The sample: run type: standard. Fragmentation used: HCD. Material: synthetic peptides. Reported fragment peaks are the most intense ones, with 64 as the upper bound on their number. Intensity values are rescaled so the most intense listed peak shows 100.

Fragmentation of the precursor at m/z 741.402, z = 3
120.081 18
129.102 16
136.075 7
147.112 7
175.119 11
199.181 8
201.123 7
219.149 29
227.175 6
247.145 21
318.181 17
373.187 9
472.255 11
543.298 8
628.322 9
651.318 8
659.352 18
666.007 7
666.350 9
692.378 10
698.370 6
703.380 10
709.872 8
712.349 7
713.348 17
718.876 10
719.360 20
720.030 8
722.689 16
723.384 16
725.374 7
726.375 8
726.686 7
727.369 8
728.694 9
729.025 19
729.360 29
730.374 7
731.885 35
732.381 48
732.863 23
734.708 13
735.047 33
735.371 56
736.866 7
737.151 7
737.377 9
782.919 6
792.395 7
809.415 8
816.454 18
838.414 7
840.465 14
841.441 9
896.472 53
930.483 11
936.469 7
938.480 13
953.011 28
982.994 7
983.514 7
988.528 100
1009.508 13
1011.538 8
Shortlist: {"FVAIC[Carbamidomethyl]YPLRYVTVLTHNR": "90%"}
Calculated mass: 2221.1830 Da
What each peak is: 120.081 -> immonium F, 136.075 -> immonium Y, 175.119 -> y1, 219.149 -> a2, 247.145 -> b2, 318.181 -> b3, 659.352 -> y16^3, 692.378 -> y17^3, 782.919 -> b13-H2O^2, 816.454 -> y13^2, 840.465 -> y7, 896.472 -> y14^2, 953.011 -> y15^2, 988.528 -> y16^2